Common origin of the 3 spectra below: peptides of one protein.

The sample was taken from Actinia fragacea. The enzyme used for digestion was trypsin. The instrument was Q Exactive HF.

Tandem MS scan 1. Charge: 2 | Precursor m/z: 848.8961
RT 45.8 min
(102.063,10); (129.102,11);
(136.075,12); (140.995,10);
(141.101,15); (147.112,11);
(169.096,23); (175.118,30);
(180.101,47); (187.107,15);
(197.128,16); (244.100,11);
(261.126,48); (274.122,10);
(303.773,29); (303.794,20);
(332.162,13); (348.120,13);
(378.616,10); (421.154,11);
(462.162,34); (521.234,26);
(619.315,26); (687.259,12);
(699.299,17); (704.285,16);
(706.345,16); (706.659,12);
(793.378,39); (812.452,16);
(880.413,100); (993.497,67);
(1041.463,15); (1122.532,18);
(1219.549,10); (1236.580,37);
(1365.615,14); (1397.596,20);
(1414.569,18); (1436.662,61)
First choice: LM[+15.9949]AENEISSSPFAER - 0.99
Explained peaks: 175.12 -> y1 | 619.32 -> y5 | 706.35 -> y6 | 793.38 -> y7 | 880.41 -> y8 | 993.50 -> y9 | 1122.53 -> y10 | 1236.58 -> y11 | 1365.62 -> y12 | 1436.66 -> y13 | 261.13 -> b2 | 332.16 -> b3 | 704.29 -> b6 | 1219.55 -> y11-NH3 | 197.13 -> b2-CH4SO | 687.26 -> b6-NH3 | 348.12 -> M[+15.9949]AE internal | 462.16 -> M[+15.9949]AEN internal

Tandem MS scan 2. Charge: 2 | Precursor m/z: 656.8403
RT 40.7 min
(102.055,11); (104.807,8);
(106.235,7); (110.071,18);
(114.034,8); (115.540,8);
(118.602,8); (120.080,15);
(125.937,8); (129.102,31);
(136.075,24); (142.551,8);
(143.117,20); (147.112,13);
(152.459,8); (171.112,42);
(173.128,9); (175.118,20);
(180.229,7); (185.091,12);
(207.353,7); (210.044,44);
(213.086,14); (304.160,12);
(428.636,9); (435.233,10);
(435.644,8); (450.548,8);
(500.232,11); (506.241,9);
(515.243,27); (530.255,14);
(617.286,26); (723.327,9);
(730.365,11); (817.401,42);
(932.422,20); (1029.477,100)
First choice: AVIPDSLSPEER - 0.99
Explained peaks: 175.12 -> y1 | 304.16 -> y2 | 530.26 -> y4 | 617.29 -> y5 | 730.37 -> y6 | 817.40 -> y7 | 932.42 -> y8 | 1029.48 -> y9 | 515.24 -> y9(2+) | 171.11 -> b2 | 506.24 -> y9-H2O(2+) | 143.12 -> a2 | 185.09 -> SP internal | 213.09 -> PD internal | 500.23 -> PDSLS internal | 102.06 -> imm E

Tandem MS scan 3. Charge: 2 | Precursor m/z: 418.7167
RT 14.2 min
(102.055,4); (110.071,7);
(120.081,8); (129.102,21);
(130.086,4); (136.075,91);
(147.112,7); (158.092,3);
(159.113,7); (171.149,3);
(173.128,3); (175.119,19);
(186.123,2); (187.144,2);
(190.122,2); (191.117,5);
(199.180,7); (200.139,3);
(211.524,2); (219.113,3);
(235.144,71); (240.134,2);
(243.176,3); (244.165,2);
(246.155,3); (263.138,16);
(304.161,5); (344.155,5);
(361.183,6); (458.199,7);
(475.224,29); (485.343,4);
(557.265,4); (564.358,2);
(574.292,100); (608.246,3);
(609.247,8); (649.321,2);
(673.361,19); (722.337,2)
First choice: YVVNGER - 0.99
Explained peaks: 175.12 -> y1 | 304.16 -> y2 | 361.18 -> y3 | 475.22 -> y4 | 574.29 -> y5 | 673.36 -> y6 | 263.14 -> b2 | 158.09 -> y1-NH3 | 344.16 -> y3-NH3 | 458.20 -> y4-NH3 | 557.27 -> y5-NH3 | 235.14 -> a2 | 102.06 -> imm E | 136.08 -> imm Y

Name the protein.
Uncharacterized protein YMR196W-like isoform X1 (LOC116293963, A0A6P8HXD4, Actinia tenebrosa).

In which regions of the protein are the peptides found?
YVVNGER (332-338), LMAENEISSSPFAER (370-384), AVIPDSLSPEER (403-414).

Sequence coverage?
4% of the sequence (34 out of 941 residues).